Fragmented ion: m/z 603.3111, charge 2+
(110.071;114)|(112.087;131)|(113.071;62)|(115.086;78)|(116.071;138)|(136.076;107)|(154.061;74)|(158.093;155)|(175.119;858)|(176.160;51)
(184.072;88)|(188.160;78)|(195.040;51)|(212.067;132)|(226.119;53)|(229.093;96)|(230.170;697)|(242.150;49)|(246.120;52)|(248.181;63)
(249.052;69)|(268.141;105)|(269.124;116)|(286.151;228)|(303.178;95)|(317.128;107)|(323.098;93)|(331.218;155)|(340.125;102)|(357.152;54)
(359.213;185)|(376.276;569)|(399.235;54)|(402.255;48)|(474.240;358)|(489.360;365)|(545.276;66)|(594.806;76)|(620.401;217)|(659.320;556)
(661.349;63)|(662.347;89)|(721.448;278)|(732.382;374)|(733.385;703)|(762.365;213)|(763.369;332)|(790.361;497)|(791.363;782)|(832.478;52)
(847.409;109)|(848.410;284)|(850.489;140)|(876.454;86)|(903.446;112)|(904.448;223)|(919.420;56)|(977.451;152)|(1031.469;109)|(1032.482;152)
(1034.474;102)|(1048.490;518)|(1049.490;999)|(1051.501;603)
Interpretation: (+229.16)-EDAGGMIQR, 0.99
Chemical formula: C46[13C]4H85N14[15N]O17S | Theoretical neutral mass: 1204.6073 Da | Share of listed intensity explained: 36% | Backbone bonds with an ion: 7 of 8 | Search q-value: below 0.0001 | Stretches of unproven order: none
Peaks accounted for: y1 +R at 175.12; y2 +Q at 303.18; y6 at 661.35; y7 +A at 732.38; y8 +D at 847.41; b1 +(+229.16)-E at 359.21; b2 +D at 474.24; b3 +A at 545.28; b5 +GG at 659.32; b6 +M at 790.36; b7 +I at 903.45; y1-NH3 at 158.09; y2-NH3 at 286.15; y3-NH3 at 399.24; a1 at 331.22; a6 at 762.37; int(AGGM) at 317.13; R-NH3 immonium at 112.09; cleaved tag at 230.17

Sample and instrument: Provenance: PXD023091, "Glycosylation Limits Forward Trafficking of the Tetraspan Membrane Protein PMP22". Source species: Homo sapiens. Conditions of this sample: strain: HEK293; material: cell lysate; treatment: anti-myc co-immunoprecipitation (PMP22 bait); extract: anti-myc immunoprecipitate; method: TMT 6-plex, MudPIT LC-MS/MS. Digestion enzyme: trypsin. Fragmentation technique: HCD.